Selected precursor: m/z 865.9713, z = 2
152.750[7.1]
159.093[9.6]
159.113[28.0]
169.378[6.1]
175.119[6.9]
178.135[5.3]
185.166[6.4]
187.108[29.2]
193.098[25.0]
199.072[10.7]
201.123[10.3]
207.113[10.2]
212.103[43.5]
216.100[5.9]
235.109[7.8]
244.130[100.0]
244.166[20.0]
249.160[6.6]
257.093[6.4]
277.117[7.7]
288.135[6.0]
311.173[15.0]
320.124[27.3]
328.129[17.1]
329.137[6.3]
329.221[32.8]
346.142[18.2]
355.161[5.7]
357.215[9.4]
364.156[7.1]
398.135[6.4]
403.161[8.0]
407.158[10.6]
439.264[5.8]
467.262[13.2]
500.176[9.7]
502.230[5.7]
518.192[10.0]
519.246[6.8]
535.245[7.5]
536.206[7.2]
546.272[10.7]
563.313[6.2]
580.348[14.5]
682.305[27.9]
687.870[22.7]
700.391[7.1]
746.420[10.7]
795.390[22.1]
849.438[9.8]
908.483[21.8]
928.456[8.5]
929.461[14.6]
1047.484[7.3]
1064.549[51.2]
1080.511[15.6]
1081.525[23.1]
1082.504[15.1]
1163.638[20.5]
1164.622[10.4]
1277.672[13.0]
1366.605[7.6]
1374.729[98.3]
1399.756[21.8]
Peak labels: {"y4": 519.246, "y5": 682.305, "y6": 795.390, "y7": 908.483, "y10": 1163.638, "y11": 1277.672, "y12": 1374.729, "y12(2+)": 687.870, "b2": 187.108, "b3": 244.130, "b4": 357.215, "a2": 159.113, "a4": 329.221, "internal-PN": 212.103, "internal-PNV": 311.173, "internal-YNE": 407.158, "internal-PNVGV": 467.262, "internal-PNVGVI": 580.348}
Putative peptide: SVGIPNVGVIIYNEEK - very strong, 99%
Calculated monoisotopic mass: 1729.9251 Da | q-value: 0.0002 | Measured neutral mass: 1729.928 Da

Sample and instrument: The sample: organism: Plasmodium falciparum; strain: NF54; extract: streptavidin pull-down of biotinylated proteins; method: nanoLC-MS/MS Orbitrap Exploris 480 DDA positive mode. Enzymatic digestion was performed using trypsin. The fragmentation method was HCD.